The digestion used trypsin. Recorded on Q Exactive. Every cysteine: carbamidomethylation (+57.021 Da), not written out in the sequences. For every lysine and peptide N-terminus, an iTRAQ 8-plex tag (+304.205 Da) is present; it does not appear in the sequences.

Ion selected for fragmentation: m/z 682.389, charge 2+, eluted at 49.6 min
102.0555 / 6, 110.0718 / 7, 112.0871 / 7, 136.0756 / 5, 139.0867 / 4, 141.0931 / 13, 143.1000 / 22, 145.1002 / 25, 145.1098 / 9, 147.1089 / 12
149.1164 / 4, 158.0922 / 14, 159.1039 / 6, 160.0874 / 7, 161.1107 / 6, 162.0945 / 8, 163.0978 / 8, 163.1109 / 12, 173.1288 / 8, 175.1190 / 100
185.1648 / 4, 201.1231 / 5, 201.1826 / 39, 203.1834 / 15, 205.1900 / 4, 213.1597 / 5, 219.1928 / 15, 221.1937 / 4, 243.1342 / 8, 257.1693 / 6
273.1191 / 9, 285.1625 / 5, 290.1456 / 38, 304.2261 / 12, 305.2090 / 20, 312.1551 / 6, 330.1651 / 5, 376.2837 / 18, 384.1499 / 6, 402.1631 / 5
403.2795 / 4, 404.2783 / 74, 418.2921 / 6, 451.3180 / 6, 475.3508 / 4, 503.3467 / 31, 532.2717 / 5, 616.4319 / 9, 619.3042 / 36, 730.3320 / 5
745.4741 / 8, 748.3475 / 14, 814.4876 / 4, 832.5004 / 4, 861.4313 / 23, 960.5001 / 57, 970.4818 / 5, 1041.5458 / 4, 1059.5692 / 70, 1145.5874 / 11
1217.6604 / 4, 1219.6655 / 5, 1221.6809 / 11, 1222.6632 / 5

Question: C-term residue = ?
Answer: R, that is, arginine.

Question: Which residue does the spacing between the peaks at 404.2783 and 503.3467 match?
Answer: Measured gap 99.0684 versus residue mass 99.0684: a match to valine (V).

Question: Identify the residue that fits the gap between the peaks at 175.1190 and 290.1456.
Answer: Difference 115.0266, in line with aspartate (D) (residue mass 115.0269).

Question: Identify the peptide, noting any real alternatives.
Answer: VVIESLQ[Deamidated]DR - confident

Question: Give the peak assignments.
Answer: 102.0555 is imm(E), 112.0871 is imm(R-NH3), 158.0922 is y1-NH3, 173.1288 is int SL-CO, 175.1190 is y1, 185.1648 is int VI-CO, 201.1231 is int SL, 213.1597 is int VI, 243.1342 is int IE, 273.1191 is y2-NH3, 290.1456 is y2, 312.1551 is int IES-H2O, 330.1651 is int IES, 376.2837 is a1, 402.1631 is y3-NH3, 404.2783 is b1, 475.3508 is a2, 503.3467 is b2, 532.2717 is y4, 616.4319 is b3, 619.3042 is y5, 730.3320 is y6-H2O, 745.4741 is b4, 748.3475 is y6, 832.5004 is b5, 861.4313 is y7, 960.5001 is y8

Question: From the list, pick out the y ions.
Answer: y1, y2, y4, y5, y6, y7 and y8.

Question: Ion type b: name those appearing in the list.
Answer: b1, b2, b3, b4 and b5.